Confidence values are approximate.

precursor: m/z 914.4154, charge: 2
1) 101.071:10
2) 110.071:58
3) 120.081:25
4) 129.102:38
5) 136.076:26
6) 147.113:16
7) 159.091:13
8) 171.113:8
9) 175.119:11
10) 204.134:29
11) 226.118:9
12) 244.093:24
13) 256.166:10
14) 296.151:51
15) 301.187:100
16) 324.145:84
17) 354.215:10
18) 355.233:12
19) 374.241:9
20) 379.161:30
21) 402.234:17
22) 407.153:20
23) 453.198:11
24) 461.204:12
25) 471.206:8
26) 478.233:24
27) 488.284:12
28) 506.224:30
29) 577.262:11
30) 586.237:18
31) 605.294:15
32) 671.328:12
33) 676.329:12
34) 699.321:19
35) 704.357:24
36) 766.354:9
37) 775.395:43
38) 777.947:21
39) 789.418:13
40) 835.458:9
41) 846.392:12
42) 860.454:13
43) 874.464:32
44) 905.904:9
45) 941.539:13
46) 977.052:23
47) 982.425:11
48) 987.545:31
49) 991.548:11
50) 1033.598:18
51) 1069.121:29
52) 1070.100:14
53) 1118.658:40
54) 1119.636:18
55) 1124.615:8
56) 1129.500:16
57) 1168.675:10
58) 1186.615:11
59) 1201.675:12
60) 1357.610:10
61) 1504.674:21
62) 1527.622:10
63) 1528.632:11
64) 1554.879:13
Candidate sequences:
1. HWFDIFTDNCFTPGK [0.99]
Formula: C86H114N20O23S
Calculated monoisotopic mass: 1826.8086 Da
Error: +4.2 ppm
Share of listed intensity explained: 46%
Bond coverage: 10 of 14
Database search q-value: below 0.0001
From protein: N-acylglucosamine 2-epimerase (Amuc_1947, B2UNP4)
Species: Akkermansia muciniphila
Precursor neutral mass: 1826.816 Da
Matched peaks: 110.071: imm. H; 120.081: imm. F; 129.102: y1-H2O; 147.113: y1; 159.091: imm. W; 204.134: y2; 296.151: a2; 301.187: y3; 324.145: b2; 402.234: y4; 453.198: b3-H2O; 586.237: b4; 671.328: a5; 699.321: b5; 766.354: y7; 846.392: b6; 905.904: precursor-NH3++; 982.425: y9; 1129.500: y10; 1357.610: y12; 1504.674: y13; 1527.622: b12; 1528.632: b12 13C
Further peaks fit a co-eluting peptide: AGDYVVALAIVDPQKTLLVASENGLGK (3+, m/z 914.51): 244.093: b3; 374.241: y4; 407.153: b4; 488.284: y5; 506.224: b5; 605.294: b6; 676.329: b7; 704.357: y7; 775.395: y8; 789.418: b8; 860.454: b9; 874.464: y9; 987.545: y10; 1201.675: y12; 1554.879: y15

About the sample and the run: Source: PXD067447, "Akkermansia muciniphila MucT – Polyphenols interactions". The origin of the sample is Akkermansia muciniphila ATCC BAA-835. The sample: strain: MucT (ATCC BAA-835); material: cells; medium: basal medium; treatment: vehicle control; time: 21 h. Proteins were subjected to digestion with trypsin. The instrument was Orbitrap Exploris 480, and the fragmentation method was HCD.